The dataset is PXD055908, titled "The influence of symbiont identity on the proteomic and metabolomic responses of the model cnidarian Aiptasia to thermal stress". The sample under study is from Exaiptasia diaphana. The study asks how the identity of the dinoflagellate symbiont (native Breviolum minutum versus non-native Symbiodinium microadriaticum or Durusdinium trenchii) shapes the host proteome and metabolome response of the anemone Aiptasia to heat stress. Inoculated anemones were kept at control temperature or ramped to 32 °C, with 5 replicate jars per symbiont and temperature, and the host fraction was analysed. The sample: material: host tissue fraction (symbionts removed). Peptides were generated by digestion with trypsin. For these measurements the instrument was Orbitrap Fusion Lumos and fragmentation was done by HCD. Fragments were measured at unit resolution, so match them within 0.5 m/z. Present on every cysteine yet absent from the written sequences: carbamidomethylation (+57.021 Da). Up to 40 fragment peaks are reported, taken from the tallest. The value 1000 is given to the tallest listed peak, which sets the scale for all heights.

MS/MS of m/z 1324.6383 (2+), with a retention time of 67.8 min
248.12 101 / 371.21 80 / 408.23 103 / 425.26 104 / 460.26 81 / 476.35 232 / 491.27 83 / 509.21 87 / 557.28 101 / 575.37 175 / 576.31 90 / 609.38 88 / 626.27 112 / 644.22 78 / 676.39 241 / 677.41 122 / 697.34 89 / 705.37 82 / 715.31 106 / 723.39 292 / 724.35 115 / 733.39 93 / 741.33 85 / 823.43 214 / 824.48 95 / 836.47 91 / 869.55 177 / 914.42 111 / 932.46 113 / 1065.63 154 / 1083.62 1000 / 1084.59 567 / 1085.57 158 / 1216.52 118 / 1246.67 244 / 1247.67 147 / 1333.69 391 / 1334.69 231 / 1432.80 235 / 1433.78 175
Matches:
  SGSLDDSAQAGNIVSYPYFTVDITK: 0.99
PTMs: none
Calculated mass: 2647.2653 Da
Mass error: -1.2 ppm
Backbone bonds with an ion: 12 of 24
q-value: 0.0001
Measured neutral mass: 2647.262 Da
Assigned peaks: [(248.12, "y2"), (476.35, "y4"), (575.37, "y5"), (676.39, "y6"), (823.43, "y7"), (1083.62, "y9"), (1246.67, "y10"), (1333.69, "y11"), (1432.80, "y12"), (460.26, "b5"), (733.39, "b8"), (932.46, "b10"), (1216.52, "b13"), (1065.63, "y9-18"), (557.28, "b6-18"), (644.22, "b7-18"), (715.31, "b8-18"), (914.42, "b10-18"), (705.37, "a8"), (677.41, "y6 M+1"), (824.48, "y7 M+1"), (1084.59, "y9 M+1"), (1247.67, "y10 M+1"), (1334.69, "y11 M+1"), (1433.78, "y12 M+1")]